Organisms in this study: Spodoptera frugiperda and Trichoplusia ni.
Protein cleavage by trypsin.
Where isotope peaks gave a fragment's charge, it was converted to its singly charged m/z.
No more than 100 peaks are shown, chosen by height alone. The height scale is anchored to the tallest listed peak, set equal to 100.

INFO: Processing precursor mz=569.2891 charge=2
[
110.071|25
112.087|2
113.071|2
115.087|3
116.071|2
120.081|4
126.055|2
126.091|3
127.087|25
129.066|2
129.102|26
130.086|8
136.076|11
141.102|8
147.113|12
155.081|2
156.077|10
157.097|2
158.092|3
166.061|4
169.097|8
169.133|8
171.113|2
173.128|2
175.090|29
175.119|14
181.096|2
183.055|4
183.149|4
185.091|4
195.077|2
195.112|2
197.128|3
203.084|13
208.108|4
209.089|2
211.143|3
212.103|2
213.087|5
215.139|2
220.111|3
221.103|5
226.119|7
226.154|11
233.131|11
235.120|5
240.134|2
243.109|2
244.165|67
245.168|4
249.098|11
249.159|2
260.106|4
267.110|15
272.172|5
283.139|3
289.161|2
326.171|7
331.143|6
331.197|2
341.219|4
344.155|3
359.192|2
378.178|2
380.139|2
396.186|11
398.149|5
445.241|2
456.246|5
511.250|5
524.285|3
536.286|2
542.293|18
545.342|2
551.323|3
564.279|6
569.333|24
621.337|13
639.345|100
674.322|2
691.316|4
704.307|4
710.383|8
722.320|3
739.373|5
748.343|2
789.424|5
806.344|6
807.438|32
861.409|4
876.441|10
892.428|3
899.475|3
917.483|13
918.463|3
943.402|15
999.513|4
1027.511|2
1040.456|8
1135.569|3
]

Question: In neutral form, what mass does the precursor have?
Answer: 1136.564 Da, i.e. (m/z − 1.00728) × 2.

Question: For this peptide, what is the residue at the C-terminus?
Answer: K, lysine.

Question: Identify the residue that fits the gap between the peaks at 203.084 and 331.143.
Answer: The gap equals 128.059 and corresponds to glutamine (Q), which has a residue mass of 128.059.

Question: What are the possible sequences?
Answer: AMQPAPPGGSPK
Confidence in the match: 0.99

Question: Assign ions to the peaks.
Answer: int(PG-CO) at 127.087 | y1-H2O at 129.102 | y1-NH3 at 130.086 | int(PA-CO) at 141.102 | y1 at 147.113 | int(PG) at 155.081 | int(SP-CO) at 157.097 | int(PA) at 169.097 | a2 at 175.090 | int(SP) at 185.091 | int(PP) at 195.112 | b2 at 203.084 | int(PGG) at 212.103 | int(QP) at 226.119 | y2-H2O at 226.154 | y2 at 244.165 | y2 M+1 at 245.168 | int(MQ) at 260.106 | b3 at 331.143 | y3 at 331.197 | int(PPGGS) at 396.186 | y5 at 445.241 | y6-H2O at 524.285 | y6 at 542.293 | y7-H2O at 621.337 | y7 at 639.345 | y8 at 710.383 | y9-H2O at 789.424 | y9 at 807.438 | y10-H2O at 917.483 | y10-NH3 at 918.463

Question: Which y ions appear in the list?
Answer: y1, y2, y3, y5, y6, y7, y8 and y9.

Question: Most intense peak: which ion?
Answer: m/z 639.345 is y7: the last 7 residues (PPGGSPK), charge 1+.